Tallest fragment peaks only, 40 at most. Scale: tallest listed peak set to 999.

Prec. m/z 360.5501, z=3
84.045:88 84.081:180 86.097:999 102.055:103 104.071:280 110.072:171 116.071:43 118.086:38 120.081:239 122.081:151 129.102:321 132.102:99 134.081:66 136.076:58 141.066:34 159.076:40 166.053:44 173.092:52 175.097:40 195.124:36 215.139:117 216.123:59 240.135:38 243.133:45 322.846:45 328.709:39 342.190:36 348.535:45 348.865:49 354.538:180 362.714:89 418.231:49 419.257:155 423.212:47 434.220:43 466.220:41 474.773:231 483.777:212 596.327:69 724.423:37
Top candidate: IELKNRHGL - 0.99
Modified residues: none
Calculated monoisotopic mass: 1078.6247 Da
Intensity explained: 55%
Bond coverage: 5 of 8
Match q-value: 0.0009
From protein: Serine/arginine-rich splicing factor 9 (SRSF9, Q13242)
Taxon: Homo sapiens
Stretches of unproven order: N5-G8
Fragment assignments:
m/z 84.045: imm. E-H2O
m/z 84.081: imm. K-NH3
m/z 86.097: imm. L/I
m/z 102.055: imm. E
m/z 110.072: imm. H
m/z 132.102: y(1)
m/z 215.139: a(2)
m/z 243.133: b(2)
m/z 362.714: y(6) 2+
m/z 419.257: y(7) 2+
m/z 474.773: b(8) 2+
m/z 483.777: y(8) 2+
m/z 596.327: y(5)
m/z 724.423: y(6)

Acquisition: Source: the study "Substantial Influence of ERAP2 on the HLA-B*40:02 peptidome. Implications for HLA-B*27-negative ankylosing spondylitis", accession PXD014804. Organism(s): Homo sapiens. Protease digestion: not performed. Which instrument and fragmentation? Q Exactive and HCD.